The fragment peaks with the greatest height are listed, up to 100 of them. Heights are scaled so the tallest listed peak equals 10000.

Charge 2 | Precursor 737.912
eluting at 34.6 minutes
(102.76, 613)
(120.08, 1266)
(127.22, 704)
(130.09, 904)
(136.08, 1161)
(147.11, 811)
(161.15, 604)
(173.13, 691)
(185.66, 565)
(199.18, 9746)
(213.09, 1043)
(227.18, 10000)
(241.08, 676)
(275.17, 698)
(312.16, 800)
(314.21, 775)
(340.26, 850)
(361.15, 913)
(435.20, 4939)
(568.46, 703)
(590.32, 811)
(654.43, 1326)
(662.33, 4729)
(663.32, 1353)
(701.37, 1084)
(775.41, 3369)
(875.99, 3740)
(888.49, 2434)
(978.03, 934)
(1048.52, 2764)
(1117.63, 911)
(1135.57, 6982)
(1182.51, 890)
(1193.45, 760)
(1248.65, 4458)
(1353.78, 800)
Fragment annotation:
- 147.11: y1 +K
- 275.17: y2 +Q
- 435.20: y3 +C[Carbamidomethyl]
- 662.33: y5 +NI
- 775.41: y6 +L
- 888.49: y7 +L
- 1048.52: y8 +C[Carbamidomethyl]
- 1135.57: y9 +S
- 1248.65: y10 +L
- 227.18: b2 +LI
- 340.26: b3 +L
- 130.09: y1-NH3
- 199.18: a2
- 314.21: int ILS
- 361.15: int LSC[Carbamidomethyl]
Candidates, best first:
1) LILSC[Carbamidomethyl]LLNIC[Carbamidomethyl]QK (prob. 0.99)
Mods: carbamidomethylation on C5 and carbamidomethylation on C10
Formula: C64H115N17O18S2
Theoretical neutral mass: 1473.8047 Da
Share of listed intensity explained: 72%
Source protein: HEAT repeat-containing protein 1 (HEATR1, Q9H583)
Neutral mass: 1473.809 Da

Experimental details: Material from Homo sapiens was analysed. Experimental condition: run type: fraction series; strain: Hep3B; material: cells; health: hepatocellular carcinoma; method: Q Exactive, data-dependent LC-MS/MS; fraction: fraction 24. For these spectra the fragmentation method was HCD.